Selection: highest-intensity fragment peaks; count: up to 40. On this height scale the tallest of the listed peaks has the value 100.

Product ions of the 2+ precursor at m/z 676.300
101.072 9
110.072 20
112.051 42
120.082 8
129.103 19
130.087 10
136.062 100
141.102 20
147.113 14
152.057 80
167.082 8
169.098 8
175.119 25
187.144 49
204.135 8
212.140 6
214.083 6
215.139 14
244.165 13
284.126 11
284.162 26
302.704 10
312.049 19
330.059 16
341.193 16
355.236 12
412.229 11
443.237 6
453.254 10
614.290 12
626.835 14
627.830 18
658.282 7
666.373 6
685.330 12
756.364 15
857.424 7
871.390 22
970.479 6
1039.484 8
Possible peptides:
* TLS(ph)VDAASDAHGK, probability 98%
Chemical formula: C52H87N16O24P | Intensity explained: 35% | Organism: Neurospora crassa | Precursor neutral mass: 1350.585 Da
Ion assignments: 110.072 imm. H, 129.103 y(1)-H2O, 130.087 y(1)-NH3, 147.113 y(1), 187.144 a(2), 204.135 y(2), 215.139 b(2), 284.162 b(3)-H3PO4, 341.193 y(3), 412.229 y(4), 614.290 y(6), 685.330 y(7), 756.364 y(8), 871.390 y(9), 1039.484 y(11)-H3PO4

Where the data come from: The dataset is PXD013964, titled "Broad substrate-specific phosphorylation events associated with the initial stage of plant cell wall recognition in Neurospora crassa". The material is from Neurospora crassa. Experimental condition: strain: FGSC 2489; genotype: wild type; medium: Vogel's salts, pre-grown on 2% sucrose; treatment: glucomannodextrins; dose: 2 mM; time: 2 minute; extract: IMAC phosphopeptide enrichment. Digestion was done with trypsin. Instrument: Q Exactive.